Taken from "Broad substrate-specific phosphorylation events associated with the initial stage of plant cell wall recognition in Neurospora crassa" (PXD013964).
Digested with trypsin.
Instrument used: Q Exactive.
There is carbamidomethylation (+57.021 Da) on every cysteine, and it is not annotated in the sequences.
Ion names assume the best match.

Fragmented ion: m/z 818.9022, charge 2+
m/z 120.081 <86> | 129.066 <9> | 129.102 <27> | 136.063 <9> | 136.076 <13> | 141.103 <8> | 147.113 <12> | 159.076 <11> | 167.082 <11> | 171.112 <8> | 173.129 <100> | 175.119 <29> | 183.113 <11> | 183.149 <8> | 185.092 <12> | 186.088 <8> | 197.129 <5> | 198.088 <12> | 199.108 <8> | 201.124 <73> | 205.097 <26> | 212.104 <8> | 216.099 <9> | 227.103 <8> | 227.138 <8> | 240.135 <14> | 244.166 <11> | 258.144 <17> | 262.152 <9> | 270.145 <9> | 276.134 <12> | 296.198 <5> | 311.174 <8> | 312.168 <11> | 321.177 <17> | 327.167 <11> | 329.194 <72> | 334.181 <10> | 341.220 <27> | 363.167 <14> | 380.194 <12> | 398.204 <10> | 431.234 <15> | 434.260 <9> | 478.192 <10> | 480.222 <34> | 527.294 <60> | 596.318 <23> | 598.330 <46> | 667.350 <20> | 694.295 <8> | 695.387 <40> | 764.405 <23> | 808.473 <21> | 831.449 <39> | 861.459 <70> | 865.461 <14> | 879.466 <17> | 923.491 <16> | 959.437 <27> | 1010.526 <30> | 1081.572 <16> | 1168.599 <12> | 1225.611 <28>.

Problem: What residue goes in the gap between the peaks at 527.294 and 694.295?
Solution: A difference of 167.001 is observed; it matches serine (S) with phosphorylation, residue mass 166.998.

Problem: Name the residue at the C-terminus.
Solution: R = arginine.

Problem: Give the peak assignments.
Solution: 175.12 is y1 +R, 329.19 is y3 +PG, 527.29 is y5 +PT, 694.30 is y6 +S[Phospho], 201.12 is b2 +LS, 312.17 is y3-NH3, 596.32 is y6-H3PO4, 695.39 is y7-H3PO4, 808.47 is y8-H3PO4, 923.49 is y9-H3PO4, 1010.53 is y10-H3PO4, 1081.57 is y11-H3PO4, 1168.60 is y12-H3PO4, 1225.61 is y13-H3PO4, 183.11 is b2-H2O, 296.20 is b3-H2O, 173.13 is a2, 159.08 is int SA, 171.11 is int IG, 198.09 is int GSA-H2O, 199.11 is int PT, 216.10 is int GSA, 240.14 is int SIG-H2O, 258.14 is int SIG

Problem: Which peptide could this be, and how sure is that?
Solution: LSIGSASDIVS[Phospho]PTPGR
Confidence: confident

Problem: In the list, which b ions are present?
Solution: b2.

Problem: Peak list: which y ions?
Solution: y1, y3, y5 and y6.

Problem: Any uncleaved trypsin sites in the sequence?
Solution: It has none.

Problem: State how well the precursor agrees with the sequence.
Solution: The error is +1.8 ppm relative to the theoretical m/z of 818.9007.